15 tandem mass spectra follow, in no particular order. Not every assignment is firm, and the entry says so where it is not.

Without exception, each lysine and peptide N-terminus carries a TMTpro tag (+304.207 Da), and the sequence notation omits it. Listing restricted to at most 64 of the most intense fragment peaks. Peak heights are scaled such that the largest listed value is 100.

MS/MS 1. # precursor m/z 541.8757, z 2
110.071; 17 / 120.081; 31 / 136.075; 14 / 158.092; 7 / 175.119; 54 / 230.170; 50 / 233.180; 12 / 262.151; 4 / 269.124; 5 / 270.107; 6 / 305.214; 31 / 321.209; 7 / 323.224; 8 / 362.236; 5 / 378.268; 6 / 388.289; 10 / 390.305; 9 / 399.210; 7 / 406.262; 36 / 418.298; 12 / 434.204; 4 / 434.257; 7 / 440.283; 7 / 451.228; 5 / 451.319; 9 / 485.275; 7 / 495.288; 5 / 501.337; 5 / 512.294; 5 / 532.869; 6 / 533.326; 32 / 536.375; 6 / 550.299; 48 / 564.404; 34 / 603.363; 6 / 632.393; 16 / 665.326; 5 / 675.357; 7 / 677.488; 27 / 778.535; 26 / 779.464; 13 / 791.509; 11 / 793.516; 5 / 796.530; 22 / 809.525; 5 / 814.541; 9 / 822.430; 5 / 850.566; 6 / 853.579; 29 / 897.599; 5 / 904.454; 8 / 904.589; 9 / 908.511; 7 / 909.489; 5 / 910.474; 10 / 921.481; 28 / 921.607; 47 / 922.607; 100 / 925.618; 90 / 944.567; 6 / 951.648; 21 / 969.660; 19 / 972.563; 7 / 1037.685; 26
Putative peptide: none found

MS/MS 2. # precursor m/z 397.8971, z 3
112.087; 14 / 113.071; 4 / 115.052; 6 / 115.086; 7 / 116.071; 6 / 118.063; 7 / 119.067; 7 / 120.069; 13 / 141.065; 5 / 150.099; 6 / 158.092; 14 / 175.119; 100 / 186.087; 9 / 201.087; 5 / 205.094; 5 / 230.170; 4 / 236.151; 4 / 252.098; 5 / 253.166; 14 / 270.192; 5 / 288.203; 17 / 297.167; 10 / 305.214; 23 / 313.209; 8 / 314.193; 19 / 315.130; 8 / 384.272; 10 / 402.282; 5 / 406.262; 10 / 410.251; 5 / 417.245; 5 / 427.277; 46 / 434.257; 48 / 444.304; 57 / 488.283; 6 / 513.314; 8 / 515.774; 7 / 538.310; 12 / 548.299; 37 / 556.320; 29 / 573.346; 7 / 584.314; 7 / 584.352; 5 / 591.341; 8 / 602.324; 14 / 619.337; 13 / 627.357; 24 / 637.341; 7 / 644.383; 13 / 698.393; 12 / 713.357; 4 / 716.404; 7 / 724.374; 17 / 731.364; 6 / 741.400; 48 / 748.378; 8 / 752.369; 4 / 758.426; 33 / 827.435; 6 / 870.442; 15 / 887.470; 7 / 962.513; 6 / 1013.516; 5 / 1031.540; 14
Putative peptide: ENAELRR
ID confidence: high
Formula: C43[13C]7H87N15[15N]2O16
Matched intensity: 65%
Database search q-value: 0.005
Protein match: Plasmalemma vesicle-associated protein (Plvap, Q91VC4)
Protein positions: 297-303
Ion assignments:
112.087; 14 = R-NH3 immonium / 113.071; 4 = unknown / 115.052; 6 = unknown / 115.086; 7 = unknown / 116.071; 6 = unknown / 118.063; 7 = unknown / 119.067; 7 = unknown / 120.069; 13 = unknown / 141.065; 5 = unknown / 150.099; 6 = unknown / 158.092; 14 = y1-NH3 / 175.119; 100 = y1 / 186.087; 9 = NA internal / 201.087; 5 = AE internal / 205.094; 5 = unknown / 230.170; 4 = unknown / 236.151; 4 = unknown / 252.098; 5 = unknown / 253.166; 14 = unknown / 270.192; 5 = LR internal / 288.203; 17 = unknown / 297.167; 10 = unknown / 305.214; 23 = cleaved tag / 313.209; 8 = y2-H2O / 314.193; 19 = y2-NH3 / 315.130; 8 = NAE internal / 384.272; 10 = unknown / 402.282; 5 = unknown / 406.262; 10 = a1 / 410.251; 5 = unknown / 417.245; 5 = unknown / 427.277; 46 = y3-NH3 / 434.257; 48 = b1 / 444.304; 57 = y3 / 488.283; 6 = unknown / 513.314; 8 = unknown / 515.774; 7 = unknown / 538.310; 12 = unknown / 548.299; 37 = b2 / 556.320; 29 = y4-NH3 / 573.346; 7 = y4 / 584.314; 7 = unknown / 584.352; 5 = unknown / 591.341; 8 = a3 / 602.324; 14 = unknown / 619.337; 13 = b3 / 627.357; 24 = y5-NH3 / 637.341; 7 = unknown / 644.383; 13 = y5 / 698.393; 12 = unknown / 713.357; 4 = unknown / 716.404; 7 = unknown / 724.374; 17 = unknown / 731.364; 6 = unknown / 741.400; 48 = y6-NH3 / 748.378; 8 = b4 / 752.369; 4 = unknown / 758.426; 33 = y6 / 827.435; 6 = unknown / 870.442; 15 = unknown / 887.470; 7 = unknown / 962.513; 6 = unknown / 1013.516; 5 = unknown / 1031.540; 14 = unknown

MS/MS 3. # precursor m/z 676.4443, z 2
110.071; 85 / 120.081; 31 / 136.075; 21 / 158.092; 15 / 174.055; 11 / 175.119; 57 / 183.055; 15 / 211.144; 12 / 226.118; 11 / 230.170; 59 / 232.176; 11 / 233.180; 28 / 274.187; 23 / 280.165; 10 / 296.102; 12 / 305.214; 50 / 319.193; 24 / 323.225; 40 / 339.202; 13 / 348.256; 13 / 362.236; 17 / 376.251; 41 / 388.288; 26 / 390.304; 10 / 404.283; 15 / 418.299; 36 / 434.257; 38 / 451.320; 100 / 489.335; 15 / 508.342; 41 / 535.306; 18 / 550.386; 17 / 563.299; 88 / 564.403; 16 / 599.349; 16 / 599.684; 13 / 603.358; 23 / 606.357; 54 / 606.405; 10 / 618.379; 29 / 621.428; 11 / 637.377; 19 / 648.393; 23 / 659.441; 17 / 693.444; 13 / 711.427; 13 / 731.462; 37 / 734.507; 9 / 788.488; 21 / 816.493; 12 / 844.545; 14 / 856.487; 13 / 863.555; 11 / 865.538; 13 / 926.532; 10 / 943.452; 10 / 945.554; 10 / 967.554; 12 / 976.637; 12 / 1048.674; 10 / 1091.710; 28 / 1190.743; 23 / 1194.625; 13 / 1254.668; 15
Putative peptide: ALELLGK
ID confidence: moderate
Close rivals: AIELLGK, very low
Ion assignments for the first candidate:
110.071; 85 = unknown / 120.081; 31 = unknown / 136.075; 21 = unknown / 158.092; 15 = unknown / 174.055; 11 = unknown / 175.119; 57 = unknown / 183.055; 15 = unknown / 211.144; 12 = unknown / 226.118; 11 = unknown / 230.170; 59 = unknown / 232.176; 11 = unknown / 233.180; 28 = unknown / 274.187; 23 = unknown / 280.165; 10 = unknown / 296.102; 12 = unknown / 305.214; 50 = cleaved tag / 319.193; 24 = unknown / 323.225; 40 = unknown / 339.202; 13 = unknown / 348.256; 13 = a1 / 362.236; 17 = unknown / 376.251; 41 = b1 / 388.288; 26 = unknown / 390.304; 10 = unknown / 404.283; 15 = unknown / 418.299; 36 = unknown / 434.257; 38 = unknown / 451.320; 100 = y1 / 489.335; 15 = b2 / 508.342; 41 = y2 / 535.306; 18 = unknown / 550.386; 17 = unknown / 563.299; 88 = unknown / 564.403; 16 = unknown / 599.349; 16 = unknown / 599.684; 13 = unknown / 603.358; 23 = unknown / 606.357; 54 = unknown / 606.405; 10 = unknown / 618.379; 29 = b3 / 621.428; 11 = y3 / 637.377; 19 = unknown / 648.393; 23 = unknown / 659.441; 17 = unknown / 693.444; 13 = unknown / 711.427; 13 = unknown / 731.462; 37 = b4 / 734.507; 9 = y4 / 788.488; 21 = unknown / 816.493; 12 = unknown / 844.545; 14 = b5 / 856.487; 13 = unknown / 863.555; 11 = y5 / 865.538; 13 = unknown / 926.532; 10 = unknown / 943.452; 10 = unknown / 945.554; 10 = unknown / 967.554; 12 = unknown / 976.637; 12 = y6 / 1048.674; 10 = unknown / 1091.710; 28 = unknown / 1190.743; 23 = unknown / 1194.625; 13 = unknown / 1254.668; 15 = unknown

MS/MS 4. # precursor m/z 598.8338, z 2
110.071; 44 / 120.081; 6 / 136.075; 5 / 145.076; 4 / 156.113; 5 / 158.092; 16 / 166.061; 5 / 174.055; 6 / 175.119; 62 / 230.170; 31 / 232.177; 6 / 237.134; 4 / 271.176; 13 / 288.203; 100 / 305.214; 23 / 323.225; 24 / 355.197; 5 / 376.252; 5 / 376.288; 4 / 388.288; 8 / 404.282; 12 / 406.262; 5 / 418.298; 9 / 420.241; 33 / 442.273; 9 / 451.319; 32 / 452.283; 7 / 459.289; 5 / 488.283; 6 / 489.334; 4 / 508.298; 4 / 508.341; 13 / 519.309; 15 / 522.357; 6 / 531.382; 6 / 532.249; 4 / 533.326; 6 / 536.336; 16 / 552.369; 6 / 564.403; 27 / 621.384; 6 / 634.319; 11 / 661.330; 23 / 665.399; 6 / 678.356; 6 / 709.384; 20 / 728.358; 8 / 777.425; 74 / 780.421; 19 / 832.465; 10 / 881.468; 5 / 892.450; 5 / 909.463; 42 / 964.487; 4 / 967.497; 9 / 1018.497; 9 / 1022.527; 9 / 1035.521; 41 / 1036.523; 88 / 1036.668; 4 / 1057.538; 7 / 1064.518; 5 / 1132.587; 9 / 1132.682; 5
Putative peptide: unknown

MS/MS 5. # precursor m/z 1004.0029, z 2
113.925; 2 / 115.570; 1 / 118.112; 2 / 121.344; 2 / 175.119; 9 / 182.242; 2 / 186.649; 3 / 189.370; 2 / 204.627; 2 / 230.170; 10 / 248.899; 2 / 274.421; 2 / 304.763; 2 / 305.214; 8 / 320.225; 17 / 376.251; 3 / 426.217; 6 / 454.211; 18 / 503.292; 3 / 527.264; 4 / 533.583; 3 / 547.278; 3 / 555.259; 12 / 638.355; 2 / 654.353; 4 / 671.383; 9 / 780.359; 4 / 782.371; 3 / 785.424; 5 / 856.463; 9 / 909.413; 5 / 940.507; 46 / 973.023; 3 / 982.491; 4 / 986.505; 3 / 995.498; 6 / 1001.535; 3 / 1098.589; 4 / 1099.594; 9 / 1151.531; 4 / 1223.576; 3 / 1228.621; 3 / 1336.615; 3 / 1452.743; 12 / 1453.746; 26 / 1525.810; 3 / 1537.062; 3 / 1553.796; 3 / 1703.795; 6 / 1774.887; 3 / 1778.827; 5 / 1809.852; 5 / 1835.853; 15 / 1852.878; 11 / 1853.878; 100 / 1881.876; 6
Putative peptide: no peptide assigned

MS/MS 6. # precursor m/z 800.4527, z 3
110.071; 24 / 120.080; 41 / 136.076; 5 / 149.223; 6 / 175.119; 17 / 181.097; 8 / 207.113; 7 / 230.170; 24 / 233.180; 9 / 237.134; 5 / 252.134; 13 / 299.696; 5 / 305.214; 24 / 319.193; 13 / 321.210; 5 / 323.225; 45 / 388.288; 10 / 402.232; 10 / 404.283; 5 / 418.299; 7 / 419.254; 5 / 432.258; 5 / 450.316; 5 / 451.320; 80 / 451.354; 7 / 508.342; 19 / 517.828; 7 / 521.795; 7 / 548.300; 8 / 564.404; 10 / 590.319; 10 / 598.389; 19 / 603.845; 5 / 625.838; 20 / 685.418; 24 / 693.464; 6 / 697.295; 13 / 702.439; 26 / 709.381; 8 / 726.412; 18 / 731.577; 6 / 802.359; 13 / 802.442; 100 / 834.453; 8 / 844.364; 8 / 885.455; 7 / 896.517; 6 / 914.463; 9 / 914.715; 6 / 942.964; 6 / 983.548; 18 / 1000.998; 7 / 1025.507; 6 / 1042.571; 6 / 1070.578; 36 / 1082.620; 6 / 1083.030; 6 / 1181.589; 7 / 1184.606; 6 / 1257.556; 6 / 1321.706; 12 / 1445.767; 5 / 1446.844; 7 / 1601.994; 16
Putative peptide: no peptide assigned

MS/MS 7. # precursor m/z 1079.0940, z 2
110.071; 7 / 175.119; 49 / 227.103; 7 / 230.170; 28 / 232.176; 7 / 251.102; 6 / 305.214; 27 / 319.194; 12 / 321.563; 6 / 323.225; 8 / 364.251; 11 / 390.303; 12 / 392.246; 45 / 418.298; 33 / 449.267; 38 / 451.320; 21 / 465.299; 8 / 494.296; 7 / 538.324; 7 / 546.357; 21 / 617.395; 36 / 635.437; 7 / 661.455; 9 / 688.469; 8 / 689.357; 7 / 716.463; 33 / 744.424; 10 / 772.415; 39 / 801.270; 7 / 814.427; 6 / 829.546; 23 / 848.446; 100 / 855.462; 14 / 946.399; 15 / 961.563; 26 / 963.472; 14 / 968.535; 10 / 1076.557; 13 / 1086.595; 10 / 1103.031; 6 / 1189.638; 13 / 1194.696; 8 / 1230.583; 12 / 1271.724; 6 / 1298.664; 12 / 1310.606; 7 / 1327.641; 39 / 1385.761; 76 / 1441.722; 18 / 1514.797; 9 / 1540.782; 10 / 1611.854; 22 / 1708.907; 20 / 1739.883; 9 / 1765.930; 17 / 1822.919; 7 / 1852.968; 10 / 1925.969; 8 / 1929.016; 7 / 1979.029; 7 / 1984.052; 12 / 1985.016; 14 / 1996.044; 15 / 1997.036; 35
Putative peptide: unassigned

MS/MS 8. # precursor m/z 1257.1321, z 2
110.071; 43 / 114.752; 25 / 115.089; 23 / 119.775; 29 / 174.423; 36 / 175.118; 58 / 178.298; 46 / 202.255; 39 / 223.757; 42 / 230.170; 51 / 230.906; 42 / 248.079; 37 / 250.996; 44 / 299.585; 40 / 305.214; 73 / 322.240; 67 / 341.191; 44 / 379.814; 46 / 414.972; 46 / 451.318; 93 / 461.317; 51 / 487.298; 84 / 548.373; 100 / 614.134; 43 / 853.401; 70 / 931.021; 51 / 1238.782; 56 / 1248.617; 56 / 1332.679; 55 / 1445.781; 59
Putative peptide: none found

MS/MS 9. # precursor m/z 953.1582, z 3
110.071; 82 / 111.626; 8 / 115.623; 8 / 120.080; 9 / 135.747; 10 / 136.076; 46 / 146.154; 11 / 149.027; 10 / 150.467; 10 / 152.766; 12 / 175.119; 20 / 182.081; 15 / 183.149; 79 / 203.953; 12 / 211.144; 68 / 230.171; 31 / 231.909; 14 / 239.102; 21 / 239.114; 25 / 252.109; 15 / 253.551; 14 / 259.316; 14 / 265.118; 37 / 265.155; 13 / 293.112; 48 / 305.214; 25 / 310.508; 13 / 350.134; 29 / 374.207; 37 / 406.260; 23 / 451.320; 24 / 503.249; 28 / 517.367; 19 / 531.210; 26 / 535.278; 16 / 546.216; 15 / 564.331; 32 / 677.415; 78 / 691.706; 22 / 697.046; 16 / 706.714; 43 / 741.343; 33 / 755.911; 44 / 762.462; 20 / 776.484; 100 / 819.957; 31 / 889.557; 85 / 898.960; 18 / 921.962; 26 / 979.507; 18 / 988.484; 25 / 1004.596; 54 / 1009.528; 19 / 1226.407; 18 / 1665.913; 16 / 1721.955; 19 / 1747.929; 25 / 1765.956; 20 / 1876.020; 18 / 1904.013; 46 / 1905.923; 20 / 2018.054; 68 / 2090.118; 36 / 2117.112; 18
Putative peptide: unassigned

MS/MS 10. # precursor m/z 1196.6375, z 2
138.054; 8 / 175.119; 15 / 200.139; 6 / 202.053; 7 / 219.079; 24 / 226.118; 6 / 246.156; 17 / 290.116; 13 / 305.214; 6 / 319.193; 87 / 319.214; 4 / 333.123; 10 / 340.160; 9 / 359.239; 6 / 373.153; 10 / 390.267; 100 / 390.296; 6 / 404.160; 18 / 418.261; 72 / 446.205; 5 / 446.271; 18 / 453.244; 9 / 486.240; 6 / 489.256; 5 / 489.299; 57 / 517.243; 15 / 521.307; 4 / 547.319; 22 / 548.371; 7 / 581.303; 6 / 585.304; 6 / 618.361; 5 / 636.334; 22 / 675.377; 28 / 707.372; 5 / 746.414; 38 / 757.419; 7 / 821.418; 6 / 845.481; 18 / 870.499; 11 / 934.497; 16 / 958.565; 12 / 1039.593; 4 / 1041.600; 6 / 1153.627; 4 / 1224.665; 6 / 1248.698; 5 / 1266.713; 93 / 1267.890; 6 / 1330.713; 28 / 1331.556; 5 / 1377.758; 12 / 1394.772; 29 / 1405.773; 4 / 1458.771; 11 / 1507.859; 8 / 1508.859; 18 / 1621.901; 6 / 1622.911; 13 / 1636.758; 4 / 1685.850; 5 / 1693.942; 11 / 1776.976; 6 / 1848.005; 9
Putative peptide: not identified

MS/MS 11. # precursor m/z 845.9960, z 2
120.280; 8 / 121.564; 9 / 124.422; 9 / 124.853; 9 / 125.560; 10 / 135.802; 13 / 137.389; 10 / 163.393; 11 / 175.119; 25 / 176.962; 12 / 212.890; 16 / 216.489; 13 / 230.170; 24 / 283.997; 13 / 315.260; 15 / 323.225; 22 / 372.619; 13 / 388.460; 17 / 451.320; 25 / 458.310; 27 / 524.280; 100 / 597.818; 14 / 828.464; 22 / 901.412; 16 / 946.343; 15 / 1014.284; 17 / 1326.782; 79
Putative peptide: unassigned

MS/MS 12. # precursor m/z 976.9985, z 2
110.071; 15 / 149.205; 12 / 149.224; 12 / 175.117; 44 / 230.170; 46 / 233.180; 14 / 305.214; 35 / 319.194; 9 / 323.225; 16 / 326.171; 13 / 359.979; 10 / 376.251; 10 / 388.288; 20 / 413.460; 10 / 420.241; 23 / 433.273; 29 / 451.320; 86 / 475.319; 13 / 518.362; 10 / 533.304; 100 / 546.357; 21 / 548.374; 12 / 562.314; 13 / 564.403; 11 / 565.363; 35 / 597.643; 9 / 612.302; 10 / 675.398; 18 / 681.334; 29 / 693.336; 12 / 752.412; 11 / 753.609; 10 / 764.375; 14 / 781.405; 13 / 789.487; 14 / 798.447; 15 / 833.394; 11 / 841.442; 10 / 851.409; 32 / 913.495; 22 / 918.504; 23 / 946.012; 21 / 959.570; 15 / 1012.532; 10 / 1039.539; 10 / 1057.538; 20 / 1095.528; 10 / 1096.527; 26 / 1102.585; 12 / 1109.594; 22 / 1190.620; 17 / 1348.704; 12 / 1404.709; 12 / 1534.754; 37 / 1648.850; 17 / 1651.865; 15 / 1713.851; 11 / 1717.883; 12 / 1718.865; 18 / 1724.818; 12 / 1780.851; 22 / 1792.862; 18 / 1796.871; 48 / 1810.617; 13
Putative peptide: DEGSASPFPLDSLASR
ID confidence: high
Formula: C78[13C]7H134N20[15N]2O30
Matched intensity: 26%
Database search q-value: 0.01
Protein match: Stonin-1 (Ston1, Q8CDJ8)
Protein positions: 184-199
Ion assignments:
110.071; 15 = unknown / 149.205; 12 = unknown / 149.224; 12 = unknown / 175.117; 44 = y1 / 230.170; 46 = unknown / 233.180; 14 = unknown / 305.214; 35 = cleaved tag / 319.194; 9 = unknown / 323.225; 16 = unknown / 326.171; 13 = PLD internal / 359.979; 10 = unknown / 376.251; 10 = unknown / 388.288; 20 = unknown / 413.460; 10 = unknown / 420.241; 23 = b1 / 433.273; 29 = unknown / 451.320; 86 = unknown / 475.319; 13 = unknown / 518.362; 10 = unknown / 533.304; 100 = y5 / 546.357; 21 = unknown / 548.374; 12 = unknown / 562.314; 13 = unknown / 564.403; 11 = unknown / 565.363; 35 = unknown / 597.643; 9 = unknown / 612.302; 10 = unknown / 675.398; 18 = unknown / 681.334; 29 = unknown / 693.336; 12 = b4 / 752.412; 11 = unknown / 753.609; 10 = unknown / 764.375; 14 = b5 / 781.405; 13 = unknown / 789.487; 14 = unknown / 798.447; 15 = unknown / 833.394; 11 = b6-H2O / 841.442; 10 = y8-NH3 / 851.409; 32 = b6 / 913.495; 22 = unknown / 918.504; 23 = unknown / 946.012; 21 = unknown / 959.570; 15 = unknown / 1012.532; 10 = unknown / 1039.539; 10 = unknown / 1057.538; 20 = unknown / 1095.528; 10 = b8 / 1096.527; 26 = unknown / 1102.585; 12 = y10 / 1109.594; 22 = unknown / 1190.620; 17 = unknown / 1348.704; 12 = unknown / 1404.709; 12 = y14 / 1534.754; 37 = unknown / 1648.850; 17 = unknown / 1651.865; 15 = unknown / 1713.851; 11 = unknown / 1717.883; 12 = unknown / 1718.865; 18 = unknown / 1724.818; 12 = unknown / 1780.851; 22 = unknown / 1792.862; 18 = unknown / 1796.871; 48 = unknown / 1810.617; 13 = unknown

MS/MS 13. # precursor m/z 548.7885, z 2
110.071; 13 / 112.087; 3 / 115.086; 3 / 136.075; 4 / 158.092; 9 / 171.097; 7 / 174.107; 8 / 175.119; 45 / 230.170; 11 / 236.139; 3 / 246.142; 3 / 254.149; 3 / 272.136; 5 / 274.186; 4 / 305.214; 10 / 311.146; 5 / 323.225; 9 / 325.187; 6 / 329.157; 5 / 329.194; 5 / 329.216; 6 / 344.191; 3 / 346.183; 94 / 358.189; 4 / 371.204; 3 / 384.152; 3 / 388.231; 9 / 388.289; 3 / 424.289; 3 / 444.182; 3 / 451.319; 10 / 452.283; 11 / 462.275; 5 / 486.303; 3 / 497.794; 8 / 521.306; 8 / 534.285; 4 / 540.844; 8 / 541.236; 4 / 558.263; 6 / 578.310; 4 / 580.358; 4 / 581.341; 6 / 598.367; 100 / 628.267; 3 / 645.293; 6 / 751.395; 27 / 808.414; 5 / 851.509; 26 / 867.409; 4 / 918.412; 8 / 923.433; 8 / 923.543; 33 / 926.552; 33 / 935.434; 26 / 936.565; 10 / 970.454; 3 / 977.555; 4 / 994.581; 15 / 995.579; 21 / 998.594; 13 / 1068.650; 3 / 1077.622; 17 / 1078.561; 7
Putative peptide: FSPDGNR
ID confidence: moderate
Ion assignments:
110.071; 13 = unknown / 112.087; 3 = R-NH3 immonium / 115.086; 3 = unknown / 136.075; 4 = unknown / 158.092; 9 = y1-NH3 / 171.097; 7 = unknown / 174.107; 8 = unknown / 175.119; 45 = y1 / 230.170; 11 = unknown / 236.139; 3 = unknown / 246.142; 3 = unknown / 254.149; 3 = unknown / 272.136; 5 = y2-NH3 / 274.186; 4 = unknown / 305.214; 10 = cleaved tag / 311.146; 5 = unknown / 323.225; 9 = unknown / 325.187; 6 = unknown / 329.157; 5 = y3-NH3 / 329.194; 5 = unknown / 329.216; 6 = unknown / 344.191; 3 = unknown / 346.183; 94 = y3 / 358.189; 4 = unknown / 371.204; 3 = unknown / 384.152; 3 = PDGN internal / 388.231; 9 = unknown / 388.289; 3 = unknown / 424.289; 3 = a1 / 444.182; 3 = y4-NH3 / 451.319; 10 = unknown / 452.283; 11 = b1 / 462.275; 5 = unknown / 486.303; 3 = unknown / 497.794; 8 = unknown / 521.306; 8 = b2-H2O / 534.285; 4 = unknown / 540.844; 8 = unknown / 541.236; 4 = y5-NH3 / 558.263; 6 = y5 / 578.310; 4 = unknown / 580.358; 4 = unknown / 581.341; 6 = unknown / 598.367; 100 = unknown / 628.267; 3 = y6-NH3 / 645.293; 6 = y6 / 751.395; 27 = b4 / 808.414; 5 = b5 / 851.509; 26 = unknown / 867.409; 4 = unknown / 918.412; 8 = unknown / 923.433; 8 = unknown / 923.543; 33 = unknown / 926.552; 33 = unknown / 935.434; 26 = unknown / 936.565; 10 = unknown / 970.454; 3 = unknown / 977.555; 4 = unknown / 994.581; 15 = unknown / 995.579; 21 = unknown / 998.594; 13 = unknown / 1068.650; 3 = unknown / 1077.622; 17 = unknown / 1078.561; 7 = unknown

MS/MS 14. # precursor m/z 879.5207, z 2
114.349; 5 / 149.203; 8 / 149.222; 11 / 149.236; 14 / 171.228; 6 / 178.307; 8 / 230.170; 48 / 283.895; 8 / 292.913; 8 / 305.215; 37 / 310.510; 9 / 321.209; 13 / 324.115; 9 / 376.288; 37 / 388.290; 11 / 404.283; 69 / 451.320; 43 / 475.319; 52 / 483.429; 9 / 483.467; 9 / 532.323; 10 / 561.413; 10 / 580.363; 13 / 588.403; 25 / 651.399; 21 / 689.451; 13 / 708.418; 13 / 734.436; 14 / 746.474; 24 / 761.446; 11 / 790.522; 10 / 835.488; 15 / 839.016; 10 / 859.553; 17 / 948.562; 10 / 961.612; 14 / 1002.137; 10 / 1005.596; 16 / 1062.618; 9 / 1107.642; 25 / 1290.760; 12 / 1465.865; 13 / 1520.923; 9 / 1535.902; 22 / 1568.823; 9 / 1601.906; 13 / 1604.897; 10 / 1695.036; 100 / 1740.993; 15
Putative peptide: none found

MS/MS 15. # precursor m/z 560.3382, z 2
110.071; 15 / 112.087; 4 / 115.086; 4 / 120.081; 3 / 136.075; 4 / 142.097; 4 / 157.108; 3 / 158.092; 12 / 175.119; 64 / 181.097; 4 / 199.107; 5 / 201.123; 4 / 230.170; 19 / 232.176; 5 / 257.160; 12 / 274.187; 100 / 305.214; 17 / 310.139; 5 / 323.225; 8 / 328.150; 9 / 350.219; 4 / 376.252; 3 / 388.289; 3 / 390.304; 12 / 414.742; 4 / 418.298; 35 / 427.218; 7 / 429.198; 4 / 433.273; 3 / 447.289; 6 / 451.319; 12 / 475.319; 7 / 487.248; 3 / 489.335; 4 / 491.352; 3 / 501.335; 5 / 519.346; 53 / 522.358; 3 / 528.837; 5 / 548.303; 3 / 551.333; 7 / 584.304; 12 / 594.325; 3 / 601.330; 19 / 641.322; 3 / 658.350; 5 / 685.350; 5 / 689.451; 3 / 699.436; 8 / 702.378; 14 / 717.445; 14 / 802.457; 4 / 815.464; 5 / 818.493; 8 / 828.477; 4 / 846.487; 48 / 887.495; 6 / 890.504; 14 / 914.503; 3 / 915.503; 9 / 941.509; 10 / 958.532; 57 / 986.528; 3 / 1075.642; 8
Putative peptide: LTPTEVR
ID confidence: moderate
Ion assignments:
110.071; 15 = unknown / 112.087; 4 = R-NH3 immonium / 115.086; 4 = unknown / 120.081; 3 = unknown / 136.075; 4 = unknown / 142.097; 4 = unknown / 157.108; 3 = y1-H2O / 158.092; 12 = y1-NH3 / 175.119; 64 = y1 / 181.097; 4 = TP-H2O internal / 199.107; 5 = TP internal / 201.123; 4 = unknown / 230.170; 19 = unknown / 232.176; 5 = unknown / 257.160; 12 = y2-NH3 / 274.187; 100 = y2 / 305.214; 17 = cleaved tag / 310.139; 5 = PTE-H2O internal / 323.225; 8 = unknown / 328.150; 9 = PTE internal / 350.219; 4 = unknown / 376.252; 3 = unknown / 388.289; 3 = unknown / 390.304; 12 = a1 / 414.742; 4 = unknown / 418.298; 35 = b1 / 427.218; 7 = PTEV internal / 429.198; 4 = TPTE internal / 433.273; 3 = unknown / 447.289; 6 = unknown / 451.319; 12 = unknown / 475.319; 7 = unknown / 487.248; 3 = y4-NH3 / 489.335; 4 = unknown / 491.352; 3 = a2 / 501.335; 5 = b2-H2O / 519.346; 53 = b2 / 522.358; 3 = unknown / 528.837; 5 = unknown / 548.303; 3 = unknown / 551.333; 7 = parent-H2O^2 / 584.304; 12 = y5-NH3 / 594.325; 3 = unknown / 601.330; 19 = y5 / 641.322; 3 = unknown / 658.350; 5 = unknown / 685.350; 5 = y6-NH3 / 689.451; 3 = a4 / 699.436; 8 = b4-H2O / 702.378; 14 = y6 / 717.445; 14 = b4 / 802.457; 4 = unknown / 815.464; 5 = unknown / 818.493; 8 = a5 / 828.477; 4 = b5-H2O / 846.487; 48 = b5 / 887.495; 6 = unknown / 890.504; 14 = unknown / 914.503; 3 = unknown / 915.503; 9 = unknown / 941.509; 10 = unknown / 958.532; 57 = unknown / 986.528; 3 = unknown / 1075.642; 8 = unknown

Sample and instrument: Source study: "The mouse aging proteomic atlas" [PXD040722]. The sample was prepared from Mus musculus. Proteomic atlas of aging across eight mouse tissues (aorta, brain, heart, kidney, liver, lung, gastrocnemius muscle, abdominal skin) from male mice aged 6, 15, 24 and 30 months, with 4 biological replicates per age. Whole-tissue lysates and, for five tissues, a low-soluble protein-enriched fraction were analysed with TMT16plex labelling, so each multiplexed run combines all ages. Protein digestion was performed with trypsin. The spectra were recorded on Orbitrap Fusion Lumos.